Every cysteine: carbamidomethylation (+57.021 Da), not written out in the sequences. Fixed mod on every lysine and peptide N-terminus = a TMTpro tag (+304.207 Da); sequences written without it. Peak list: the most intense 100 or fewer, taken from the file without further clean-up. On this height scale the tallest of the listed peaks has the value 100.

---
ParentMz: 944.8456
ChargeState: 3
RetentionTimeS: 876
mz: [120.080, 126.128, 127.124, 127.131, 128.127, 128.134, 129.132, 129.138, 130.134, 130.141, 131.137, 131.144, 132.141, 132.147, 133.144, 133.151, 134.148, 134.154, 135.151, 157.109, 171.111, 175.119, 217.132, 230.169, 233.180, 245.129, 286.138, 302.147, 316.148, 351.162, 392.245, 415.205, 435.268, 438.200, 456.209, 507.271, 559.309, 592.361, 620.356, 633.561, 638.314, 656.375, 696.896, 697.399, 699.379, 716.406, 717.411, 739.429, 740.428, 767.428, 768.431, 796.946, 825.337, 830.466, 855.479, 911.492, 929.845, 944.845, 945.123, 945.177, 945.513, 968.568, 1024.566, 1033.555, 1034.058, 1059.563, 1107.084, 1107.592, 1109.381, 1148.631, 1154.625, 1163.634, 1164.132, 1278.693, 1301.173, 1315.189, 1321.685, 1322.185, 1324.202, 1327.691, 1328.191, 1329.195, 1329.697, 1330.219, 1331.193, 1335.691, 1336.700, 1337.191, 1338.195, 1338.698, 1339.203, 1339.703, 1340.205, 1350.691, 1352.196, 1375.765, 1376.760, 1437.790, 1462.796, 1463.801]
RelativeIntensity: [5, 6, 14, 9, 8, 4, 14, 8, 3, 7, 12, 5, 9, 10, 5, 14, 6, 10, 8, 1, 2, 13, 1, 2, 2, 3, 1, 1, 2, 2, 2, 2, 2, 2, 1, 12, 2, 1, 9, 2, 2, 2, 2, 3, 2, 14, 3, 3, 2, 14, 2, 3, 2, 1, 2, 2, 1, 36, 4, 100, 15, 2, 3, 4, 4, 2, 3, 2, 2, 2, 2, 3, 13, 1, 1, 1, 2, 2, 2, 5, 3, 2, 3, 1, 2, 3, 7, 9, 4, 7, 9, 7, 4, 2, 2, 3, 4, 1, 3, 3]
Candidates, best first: {"SDLFPTSTSLSPFYLRPPSFLR": "99%"}
Intensity explained: 77%
Bond coverage: 9 of 21
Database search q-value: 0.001
Protein: Alpha-crystallin B chain (CRYAB, P02511)
Stretches of unproven order: P5-S9, L10-S11, P12-R16, P17-S19, F20-L21
Fragment ions:
imm. F: 120.080
reporter ion: 126.128
reporter ion: 127.124
reporter ion: 127.131
reporter ion: 128.127
reporter ion: 128.134
reporter ion: 129.132
reporter ion: 129.138
reporter ion: 130.134
reporter ion: 130.141
reporter ion: 131.137
reporter ion: 131.144
reporter ion: 132.141
reporter ion: 132.147
reporter ion: 133.144
reporter ion: 133.151
reporter ion: 134.148
reporter ion: 134.154
reporter ion: 135.151
y1-H2O: 157.109
y1: 175.119
internal FP-CO: 217.132
internal FP: 245.129
internal PTS: 286.138
b1: 392.245
y3: 435.268
b2: 507.271
a3: 592.361
b3: 620.356
y11 2+: 696.896
y6-NH3: 699.379
y6: 716.406
y6 isotope: 717.411
a4: 739.429
a4 isotope: 740.428
b4: 767.428
b4 isotope: 768.431
y13 2+: 796.946
y7-NH3: 855.479
prec 3+: 944.845
prec 3+ isotope: 945.177
prec 3+ 2nd isotope: 945.513
y8-NH3: 968.568
y18-H2O 2+: 1024.566
y18 2+: 1033.555
y18 2+ isotope: 1034.058
y19 2+: 1107.084
y19 2+ isotope: 1107.592
y20-H2O 2+: 1154.625
y20 2+: 1163.634
y10-NH3: 1278.693
b10-H2O: 1335.691
y11-NH3: 1375.765
y11-NH3 isotope: 1376.760
y12-NH3: 1462.796
y12-NH3 isotope: 1463.801

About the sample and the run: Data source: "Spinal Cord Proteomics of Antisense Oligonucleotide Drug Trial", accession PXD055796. The sample derives from Homo sapiens. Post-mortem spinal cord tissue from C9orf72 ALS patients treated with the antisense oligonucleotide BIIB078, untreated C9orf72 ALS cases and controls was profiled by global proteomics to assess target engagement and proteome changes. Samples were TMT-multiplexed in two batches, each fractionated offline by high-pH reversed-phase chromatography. Conditions of this sample: run type: fraction series; material: spinal cord tissue; extract: high-pH reversed-phase peptide fraction; fraction: 43. Digestion: trypsin. Recorded with HCD fragmentation (instrument: Orbitrap Astral).